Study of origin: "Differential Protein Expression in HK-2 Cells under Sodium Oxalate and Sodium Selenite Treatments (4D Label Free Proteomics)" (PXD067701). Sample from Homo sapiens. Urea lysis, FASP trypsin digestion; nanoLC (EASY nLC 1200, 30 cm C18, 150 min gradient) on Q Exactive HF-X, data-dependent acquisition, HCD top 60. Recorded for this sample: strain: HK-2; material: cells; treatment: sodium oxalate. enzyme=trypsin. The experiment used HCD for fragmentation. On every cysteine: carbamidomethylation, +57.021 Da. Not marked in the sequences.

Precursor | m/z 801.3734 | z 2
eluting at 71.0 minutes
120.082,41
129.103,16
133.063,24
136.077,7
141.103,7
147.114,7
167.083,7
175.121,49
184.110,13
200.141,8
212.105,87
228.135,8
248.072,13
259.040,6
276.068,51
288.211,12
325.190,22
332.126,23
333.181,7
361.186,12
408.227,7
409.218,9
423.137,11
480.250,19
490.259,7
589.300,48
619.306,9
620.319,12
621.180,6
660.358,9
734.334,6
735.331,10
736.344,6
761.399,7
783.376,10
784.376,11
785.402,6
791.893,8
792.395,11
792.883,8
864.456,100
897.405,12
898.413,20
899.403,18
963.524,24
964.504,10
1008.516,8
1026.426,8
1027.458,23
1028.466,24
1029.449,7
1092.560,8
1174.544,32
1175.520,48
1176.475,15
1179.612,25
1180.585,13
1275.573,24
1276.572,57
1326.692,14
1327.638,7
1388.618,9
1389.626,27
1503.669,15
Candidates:
- DCFSEVPTSVFGEK (99%)
Molecular formula: C70H104N16O25S | Precursor error: +15.2 ppm | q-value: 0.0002 | From protein: Nucleolar protein 56 (NOP56, O00567) | Location: 383-396 | Taxon: Homo sapiens | Measured neutral mass: 1600.732 Da
Peak assignments: 120.082 (Imm-F), 129.103 (y1-H2O), 147.114 (y1), 248.072 (a2), 276.068 (b2), 333.181 (y3), 423.137 (b3), 480.250 (y4), 589.300 (internal PTSVFG), 864.456 (y8), 963.524 (y9), 1092.560 (y10), 1179.612 (y11)